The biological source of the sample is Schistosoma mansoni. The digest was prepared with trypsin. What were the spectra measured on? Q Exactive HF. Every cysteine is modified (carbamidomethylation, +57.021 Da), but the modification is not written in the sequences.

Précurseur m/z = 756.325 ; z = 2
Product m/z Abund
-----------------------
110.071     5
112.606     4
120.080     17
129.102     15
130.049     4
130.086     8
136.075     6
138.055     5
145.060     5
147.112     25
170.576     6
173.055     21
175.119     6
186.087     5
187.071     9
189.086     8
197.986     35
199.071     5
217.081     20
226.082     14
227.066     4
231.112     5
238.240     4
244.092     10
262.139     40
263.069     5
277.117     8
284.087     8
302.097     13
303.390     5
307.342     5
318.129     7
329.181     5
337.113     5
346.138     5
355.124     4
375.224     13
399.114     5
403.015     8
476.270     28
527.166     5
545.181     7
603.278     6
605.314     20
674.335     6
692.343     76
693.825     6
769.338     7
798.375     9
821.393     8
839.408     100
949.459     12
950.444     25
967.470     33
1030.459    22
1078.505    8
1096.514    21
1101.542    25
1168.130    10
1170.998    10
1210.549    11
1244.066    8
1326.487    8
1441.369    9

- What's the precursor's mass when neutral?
  1510.635 Da, which is the difference m/z − 1.00728 multiplied by 2.

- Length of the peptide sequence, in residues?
  It contains 13 residues.

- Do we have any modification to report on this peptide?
  No, nothing to report.

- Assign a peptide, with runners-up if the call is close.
  #1 DGENEQFSETIDK 99%

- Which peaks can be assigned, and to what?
  839.408 -> y7 | 692.343 -> y6 | 262.139 -> y2 | 967.470 -> y8 | 476.270 -> y4 | 950.444 -> y8-NH3 | 147.112 -> y1 | 1096.514 -> y9 | 173.055 -> b2 | 217.081 -> int SE | 605.314 -> y5 | 120.080 -> imm(F) | 129.102 -> y1-H2O | 226.082 -> int EN-H2O | 302.097 -> b3 | 375.224 -> y3 | 949.459 -> y8-H2O | 1210.549 -> y10 | 244.092 -> int EN | 187.071 -> int GE | 284.087 -> b3-H2O | 1078.505 -> y9-H2O | 189.086 -> int SE-CO | 130.086 -> y1-NH3 | 545.181 -> b5 | 318.129 -> int SET | 674.335 -> y6-H2O | 399.114 -> b4-NH3 | 527.166 -> b5-H2O | 145.060 -> a2 | 199.071 -> int SE-H2O

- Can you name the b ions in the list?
  b2, b3 and b5.

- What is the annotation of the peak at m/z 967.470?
  Assignment for m/z 967.470: y8, i.e. the last 8 residues (QFSETIDK), charge 1+.

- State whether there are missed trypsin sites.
  No missed sites.